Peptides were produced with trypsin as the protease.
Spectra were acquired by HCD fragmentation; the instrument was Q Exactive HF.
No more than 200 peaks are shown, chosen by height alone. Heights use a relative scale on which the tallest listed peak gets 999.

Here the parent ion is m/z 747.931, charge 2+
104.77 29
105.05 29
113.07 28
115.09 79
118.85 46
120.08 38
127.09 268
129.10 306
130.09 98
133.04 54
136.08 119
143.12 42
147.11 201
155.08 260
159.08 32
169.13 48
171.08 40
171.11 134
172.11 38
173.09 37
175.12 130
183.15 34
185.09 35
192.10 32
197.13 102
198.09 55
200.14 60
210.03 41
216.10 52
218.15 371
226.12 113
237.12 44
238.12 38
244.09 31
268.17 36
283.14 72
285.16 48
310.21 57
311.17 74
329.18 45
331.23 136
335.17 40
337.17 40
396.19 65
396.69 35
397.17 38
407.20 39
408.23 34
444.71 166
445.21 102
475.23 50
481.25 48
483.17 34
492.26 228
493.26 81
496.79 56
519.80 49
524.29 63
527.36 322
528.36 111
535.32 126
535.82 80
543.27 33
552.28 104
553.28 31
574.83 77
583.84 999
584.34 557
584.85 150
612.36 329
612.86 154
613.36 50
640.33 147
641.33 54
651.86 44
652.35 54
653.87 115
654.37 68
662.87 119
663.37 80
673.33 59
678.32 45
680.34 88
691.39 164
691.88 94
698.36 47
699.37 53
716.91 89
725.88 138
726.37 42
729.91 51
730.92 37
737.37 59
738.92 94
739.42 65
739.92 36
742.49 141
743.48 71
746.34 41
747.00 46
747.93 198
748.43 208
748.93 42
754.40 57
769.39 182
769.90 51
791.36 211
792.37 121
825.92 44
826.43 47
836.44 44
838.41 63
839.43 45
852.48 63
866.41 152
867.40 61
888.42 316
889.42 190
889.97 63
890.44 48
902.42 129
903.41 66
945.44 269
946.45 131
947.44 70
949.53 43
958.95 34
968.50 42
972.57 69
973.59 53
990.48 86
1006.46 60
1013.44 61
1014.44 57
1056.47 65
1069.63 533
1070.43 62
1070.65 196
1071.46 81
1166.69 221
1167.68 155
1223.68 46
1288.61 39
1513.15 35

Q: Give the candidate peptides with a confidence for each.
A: IGTGPPTESKPVIAK - firm

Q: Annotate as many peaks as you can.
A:
m/z 583.84: y11^2+
m/z 584.34: y11^2+ 13C
m/z 1069.63: y10
m/z 218.15: y2
m/z 612.36: y12^2+
m/z 527.36: y5
m/z 129.10: y1-H2O
m/z 127.09: internal-GP-CO
m/z 155.08: internal-GP
m/z 1166.69: y11
m/z 748.43: p^2+ 13C
m/z 147.11: y1
m/z 747.93: p^2+
m/z 691.39: y14^2+
m/z 612.86: y12^2+ 13C
m/z 584.85: y11^2+ 13C2
m/z 640.33: internal-PPTESK
m/z 742.49: y7
m/z 331.23: y3
m/z 171.11: b2
m/z 535.32: y10^2+
m/z 662.87: y13^2+
m/z 653.87: y13-H2O^2+
m/z 528.36: y5 13C
m/z 197.13: internal-PV
m/z 130.09: y1-NH3
m/z 738.92: p-H2O^2+
m/z 535.82: y10^2+ 13C
m/z 663.37: y13^2+ 13C
m/z 574.83: y11-H2O^2+
m/z 311.17: b4-H2O
m/z 972.57: y9
m/z 654.37: y13-H2O^2+ 13C
m/z 739.42: p-H2O^2+ 13C
m/z 200.14: y2-H2O
m/z 310.21: internal-PVI
m/z 198.09: internal-GTG-H2O
m/z 216.10: internal-GTG
m/z 613.36: y12^2+ 13C2
m/z 169.13: internal-PV-CO
m/z 329.18: b4
m/z 968.50: b10
m/z 748.93: p^2+ 13C2
m/z 143.12: a2
m/z 739.92: p-H2O^2+ 13C2
m/z 408.23: b5-H2O
m/z 159.08: internal-GT

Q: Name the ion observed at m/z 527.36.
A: The peak at m/z 527.36 belongs to y5, i.e. the last 5 residues (PVIAK), charge 1+.

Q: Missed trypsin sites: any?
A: None were missed.